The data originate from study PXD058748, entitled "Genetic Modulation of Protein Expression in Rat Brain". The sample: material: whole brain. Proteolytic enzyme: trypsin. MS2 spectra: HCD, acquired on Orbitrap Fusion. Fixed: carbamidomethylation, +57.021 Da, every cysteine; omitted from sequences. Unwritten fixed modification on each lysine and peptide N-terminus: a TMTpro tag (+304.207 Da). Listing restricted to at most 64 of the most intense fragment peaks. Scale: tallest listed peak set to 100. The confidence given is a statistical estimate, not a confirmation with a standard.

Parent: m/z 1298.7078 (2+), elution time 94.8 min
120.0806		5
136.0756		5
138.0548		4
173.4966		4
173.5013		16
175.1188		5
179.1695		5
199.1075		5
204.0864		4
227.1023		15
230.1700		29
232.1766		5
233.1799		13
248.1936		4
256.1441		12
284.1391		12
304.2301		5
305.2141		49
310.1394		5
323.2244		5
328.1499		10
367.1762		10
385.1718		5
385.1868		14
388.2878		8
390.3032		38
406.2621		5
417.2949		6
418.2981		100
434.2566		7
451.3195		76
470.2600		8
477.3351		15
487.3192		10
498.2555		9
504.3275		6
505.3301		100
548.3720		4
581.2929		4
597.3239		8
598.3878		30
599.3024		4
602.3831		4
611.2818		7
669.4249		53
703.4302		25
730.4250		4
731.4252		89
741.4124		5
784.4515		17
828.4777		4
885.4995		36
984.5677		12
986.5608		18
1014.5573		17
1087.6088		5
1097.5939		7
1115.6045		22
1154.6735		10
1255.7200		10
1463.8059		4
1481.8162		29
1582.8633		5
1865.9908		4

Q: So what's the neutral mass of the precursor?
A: With 1.00728 as the proton mass, (m/z − 1.00728) × 2 = 2595.401 Da.

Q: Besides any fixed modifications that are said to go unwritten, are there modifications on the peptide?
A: None.

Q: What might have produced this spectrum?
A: LSPEPWTPETGLVTDAFK - 99%

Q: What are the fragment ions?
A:
451.3195 → y1
598.3878 → y2
669.4249 → y3
784.4515 → y4
885.4995 → y5
984.5677 → y6
1154.6735 → y8
1255.7200 → y9
1481.8162 → y11
741.4124 → y11++
1582.8633 → y12
1865.9908 → y14
418.2981 → b1
505.3301 → b2
602.3831 → b3
731.4252 → b4
828.4777 → b5
1014.5573 → b6
1115.6045 → b7
1463.8059 → y11-H2O
487.3192 → b2-H2O
1097.5939 → b7-H2O
390.3032 → a1
477.3351 → a2
703.4302 → a4
986.5608 → a6
1087.6088 → a7
199.1075 → int. TP
227.1023 → int. PE
256.1441 → int. PW-CO
284.1391 → int. PW
310.1394 → int. TPE-H2O
328.1499 → int. TPE
367.1762 → int. PWT-H2O
385.1718 → int. PETG
385.1868 → int. PWT
498.2555 → int. PETGL
597.3239 → int. PETGLV
611.2818 → int. PEPWT
120.0806 → Imm-F
305.2141 → whole tag

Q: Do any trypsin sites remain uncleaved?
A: There are none.